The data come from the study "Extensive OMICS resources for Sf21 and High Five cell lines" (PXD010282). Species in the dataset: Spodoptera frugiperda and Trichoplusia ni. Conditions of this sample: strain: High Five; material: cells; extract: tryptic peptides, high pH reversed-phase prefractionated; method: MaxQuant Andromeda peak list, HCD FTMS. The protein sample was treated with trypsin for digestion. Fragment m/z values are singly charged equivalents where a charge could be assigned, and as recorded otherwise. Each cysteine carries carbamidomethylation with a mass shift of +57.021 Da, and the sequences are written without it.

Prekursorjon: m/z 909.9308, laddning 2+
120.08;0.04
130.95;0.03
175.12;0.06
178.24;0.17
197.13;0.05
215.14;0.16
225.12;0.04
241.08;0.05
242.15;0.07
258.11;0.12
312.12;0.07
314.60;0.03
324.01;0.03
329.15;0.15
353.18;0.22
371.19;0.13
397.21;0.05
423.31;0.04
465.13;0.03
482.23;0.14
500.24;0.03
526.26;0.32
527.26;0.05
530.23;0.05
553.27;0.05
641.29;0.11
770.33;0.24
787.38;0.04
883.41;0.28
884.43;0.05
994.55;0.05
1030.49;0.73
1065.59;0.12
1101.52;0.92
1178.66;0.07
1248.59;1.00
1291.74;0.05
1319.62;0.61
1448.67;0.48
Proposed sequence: ELQEAFAFLEDSYTR (very high)
Mods: none
Formula: C82H119N19O28
Mass error: -0.1 ppm
Bonds covered: 10 of 14
Observed mass: 1817.847 Da
Annotation:
immonium F 120.08
y(1) 175.12
a(2) 215.14
b(2)-H2O 225.12
int. LQ 242.15
int. QE 258.11
int. QEA 329.15
b(3)-H2O 353.18
b(3) 371.19
b(4)-H2O 482.23
b(4) 500.24
y(4) 526.26
b(5)-H2O 553.27
y(5) 641.29
y(6) 770.33
y(7) 883.41
y(8) 1030.49
y(9) 1101.52
y(10) 1248.59
y(11) 1319.62
y(12) 1448.67